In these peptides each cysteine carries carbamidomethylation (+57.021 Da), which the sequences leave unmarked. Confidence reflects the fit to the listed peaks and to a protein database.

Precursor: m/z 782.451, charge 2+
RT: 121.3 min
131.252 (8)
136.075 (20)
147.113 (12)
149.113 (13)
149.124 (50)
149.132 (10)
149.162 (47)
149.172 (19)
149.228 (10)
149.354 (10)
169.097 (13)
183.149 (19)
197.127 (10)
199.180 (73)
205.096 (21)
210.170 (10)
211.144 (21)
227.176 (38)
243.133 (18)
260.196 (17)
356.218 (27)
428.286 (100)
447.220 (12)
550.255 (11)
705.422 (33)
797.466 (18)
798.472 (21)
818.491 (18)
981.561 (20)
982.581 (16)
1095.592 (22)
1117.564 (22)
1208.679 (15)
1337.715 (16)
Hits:
#1 LIELNYLGTVSLTK: 0.99
Mods: none | Calculated mass: 1562.8920 Da | Cleavages seen: 7 of 13 | Protein match: Dehydrogenase/reductase SDR family member 7 (DHRS7, Q9Y394) | Location: 158-171 | Organism: Homo sapiens | Observed mass: 1562.887 Da | Order not shown by the fragments: G8-T13
Interpreted peaks: 199.180 a2, 227.176 b2, 705.422 y7, 356.218 b3, 1095.592 y10, 981.561 y9, 136.075 imm Y, 818.491 y8, 1337.715 y12, 1208.679 y11, 147.113 y1

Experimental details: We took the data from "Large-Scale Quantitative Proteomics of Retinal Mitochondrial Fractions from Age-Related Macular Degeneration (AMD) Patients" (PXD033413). The sample material stems from Homo sapiens. Experimental condition: material: retinal pigment epithelium, organelle-enriched fraction; clinical group: no AMD (Minnesota Grading System stage 1). Proteins were cut into peptides with trypsin. Spectra were acquired on Orbitrap Fusion Lumos.